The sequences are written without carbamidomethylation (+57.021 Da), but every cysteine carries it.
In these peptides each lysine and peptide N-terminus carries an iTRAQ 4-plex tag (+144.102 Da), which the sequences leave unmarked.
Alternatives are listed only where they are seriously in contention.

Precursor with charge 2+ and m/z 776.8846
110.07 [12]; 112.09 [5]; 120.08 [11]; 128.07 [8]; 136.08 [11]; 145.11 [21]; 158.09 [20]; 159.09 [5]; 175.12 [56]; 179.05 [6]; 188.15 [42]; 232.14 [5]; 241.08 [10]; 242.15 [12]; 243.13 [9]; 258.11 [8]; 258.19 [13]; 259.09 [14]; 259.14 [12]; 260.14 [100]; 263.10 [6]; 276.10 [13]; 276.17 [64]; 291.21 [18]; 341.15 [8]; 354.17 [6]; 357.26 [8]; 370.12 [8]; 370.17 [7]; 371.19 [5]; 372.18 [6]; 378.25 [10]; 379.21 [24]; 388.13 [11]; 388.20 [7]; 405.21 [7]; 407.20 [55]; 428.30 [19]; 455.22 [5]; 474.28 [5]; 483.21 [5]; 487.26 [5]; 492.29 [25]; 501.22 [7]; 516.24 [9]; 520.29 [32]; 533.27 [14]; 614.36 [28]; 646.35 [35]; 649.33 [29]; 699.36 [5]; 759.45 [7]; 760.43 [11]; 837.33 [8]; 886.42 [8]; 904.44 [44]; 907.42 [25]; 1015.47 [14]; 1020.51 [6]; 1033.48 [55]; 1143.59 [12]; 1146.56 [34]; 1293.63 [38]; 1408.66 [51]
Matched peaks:
175.12	y1 +R
276.17	y2 +T
405.21	y3 +E
533.27	y4 +Q
646.35	y5 +L
388.20	y6++ +E
904.44	y7 +E
1033.48	y8 +E
1146.56	y9 +L
1293.63	y10 +F
260.14	b1 +D
407.20	b2 +F
520.29	b3 +L
649.33	b4 +E
907.42	b6 +EE
1020.51	b7 +L
158.09	y1-NH3
259.14	y2-NH3
516.24	y4-NH3
886.42	y7-H2O
1015.47	y8-H2O
232.14	a1
379.21	a2
492.29	a3
241.08	internal EE-H2O
242.15	internal LQ
243.13	internal LE
258.11	internal QE
259.09	internal EE
354.17	internal LEE-H2O
370.12	internal EEE-H2O
371.19	internal ELQ
372.18	internal LEE
388.13	internal EEE
501.22	internal LEEE
112.09	Imm-R-NH3
120.08	Imm-F
145.11	intact tag
Peptide: DFLEEELQETR
Confidence: confident, 99%
Elemental formula: C64[13C]3H105N16[15N]O25
Mass error: +0.5 ppm
Explained intensity: 72%
Cleavages seen: 10 of 10
Taxon: Mus musculus
Observed mass: 1551.755 Da

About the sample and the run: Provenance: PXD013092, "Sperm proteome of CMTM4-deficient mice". Organism: Mus musculus. The sample: material: sperm; itraq mix: Cmtm4 knockout and wild type. Enzyme: trypsin. Mass spectrometer used: Q Exactive.